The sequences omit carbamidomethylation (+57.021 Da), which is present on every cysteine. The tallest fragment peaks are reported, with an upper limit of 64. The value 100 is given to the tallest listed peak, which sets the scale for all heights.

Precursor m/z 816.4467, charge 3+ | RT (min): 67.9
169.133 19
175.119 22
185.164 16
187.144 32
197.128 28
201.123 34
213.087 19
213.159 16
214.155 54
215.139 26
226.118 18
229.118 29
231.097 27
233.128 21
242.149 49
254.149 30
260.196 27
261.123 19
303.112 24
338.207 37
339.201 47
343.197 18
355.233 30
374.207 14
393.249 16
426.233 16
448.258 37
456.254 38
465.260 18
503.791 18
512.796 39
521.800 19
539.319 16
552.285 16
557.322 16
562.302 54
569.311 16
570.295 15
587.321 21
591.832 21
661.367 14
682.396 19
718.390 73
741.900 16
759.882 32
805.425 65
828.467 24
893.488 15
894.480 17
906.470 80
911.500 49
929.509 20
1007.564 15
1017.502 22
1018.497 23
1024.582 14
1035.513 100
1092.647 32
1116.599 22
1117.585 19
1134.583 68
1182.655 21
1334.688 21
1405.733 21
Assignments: 260.196 y2 | 448.258 y4 | 562.302 y5 | 661.367 y6 | 718.390 y7 | 805.425 y8 | 906.470 y9 | 1035.513 y10 | 1134.583 y11 | 1334.688 y13 | 1405.733 y14 | 242.149 b2 | 355.233 b3 | 587.321 b5 | 828.467 b7 | 929.509 b8 | 374.207 y3-NH3 | 1017.502 y10-H2O | 338.207 b3-NH3 | 569.311 b5-H2O | 570.295 b5-NH3 | 682.396 b6-H2O | 911.500 b8-H2O | 1024.582 b9-H2O | 1182.655 b11-H2O | 214.155 a2 | 185.164 int LV-CO | 187.144 int TL-CO | 197.128 int TL-H2O | 201.123 int SL | 213.087 int ET-H2O | 213.159 int LV | 215.139 int TL | 229.118 int VE | 231.097 int ET | 303.112 int NGM | 343.197 int TLQ | 1018.497 y10-H2O M+1
Best candidate: QILMTLQTIASLVETSGVNGMLK - 99%
Elemental formula: C106H187N27O34S2 | Calculated mass: 2446.3175 Da | Precursor mass error: +0.3 ppm | Intensity explained: 69% | Bond coverage: 16 of 22 | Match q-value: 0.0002 | Order not shown by the fragments: Q1-I2, M4-T5, L6-Q7, S11-L12, G20-M21, L22-K23

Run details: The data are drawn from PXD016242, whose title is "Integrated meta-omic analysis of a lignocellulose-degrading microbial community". Sample conditions: organism: SEM1b microbial consortium (Ruminiclostridium thermocellum, Coprothermobacter proteolyticus, Methanothermobacter thermautotrophicus and others); material: cells from culture; medium: spruce cellulose medium; time: 18 h. Cleaved with trypsin. MS/MS on Q Exactive, fragmentation by HCD.